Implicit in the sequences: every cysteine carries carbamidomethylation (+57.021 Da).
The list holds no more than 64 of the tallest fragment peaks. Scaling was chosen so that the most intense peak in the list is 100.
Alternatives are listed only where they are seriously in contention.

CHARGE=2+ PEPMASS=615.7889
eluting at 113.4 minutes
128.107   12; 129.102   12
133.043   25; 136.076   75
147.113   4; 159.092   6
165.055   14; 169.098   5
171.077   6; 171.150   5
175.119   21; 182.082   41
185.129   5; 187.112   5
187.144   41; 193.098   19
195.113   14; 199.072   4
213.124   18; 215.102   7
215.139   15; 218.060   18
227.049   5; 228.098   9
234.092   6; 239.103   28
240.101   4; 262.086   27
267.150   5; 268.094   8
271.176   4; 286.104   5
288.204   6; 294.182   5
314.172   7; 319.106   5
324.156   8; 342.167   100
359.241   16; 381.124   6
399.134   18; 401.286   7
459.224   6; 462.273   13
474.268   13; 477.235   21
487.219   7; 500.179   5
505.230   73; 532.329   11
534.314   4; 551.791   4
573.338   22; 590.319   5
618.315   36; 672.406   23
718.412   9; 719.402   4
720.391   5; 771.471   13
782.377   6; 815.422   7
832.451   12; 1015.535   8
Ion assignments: 182.082 (y1 +Y), 239.103 (y2 +G), 399.134 (y3 +C), 500.179 (y4 +T), 213.124 (b2 +(+42.01)-LG), 342.167 (b3 +E), 505.230 (b4 +Y), 618.315 (b5 +L), 832.451 (b7 +IT), 381.124 (y3-H2O), 195.113 (b2-H2O), 324.156 (b3-H2O), 487.219 (b4-H2O), 128.107 (a1), 185.129 (a2), 314.172 (a3), 477.235 (a4), 590.319 (a5), 187.144 (IT-CO internal), 215.139 (IT internal), 218.060 (CG internal), 234.092 (TC-CO internal), 262.086 (TC internal), 319.106 (TCG internal), 133.043 (C(cam) immonium), 136.076 (Y immonium)
First choice: (+42.01)-LGEYLITCGY - good, 90%
Modifications: acetylation on the N-terminus
Calculated monoisotopic mass: 1229.5638 Da
Matched intensity: 65%
From protein: Profilin (Q68HB4)
Protein's organism: Bombyx mori
Neutral mass: 1229.563 Da
Order not fixed by the main ion series: L1-G2

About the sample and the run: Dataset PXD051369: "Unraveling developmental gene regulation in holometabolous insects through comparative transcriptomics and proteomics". The biological source of the sample is Bombyx mori. Sample conditions: material: whole animal; time: pupa, day 3 post-pupation; stage: pupa. Digestion protease: trypsin. Peptides were fragmented with HCD and the spectra were recorded on Orbitrap Exploris 480.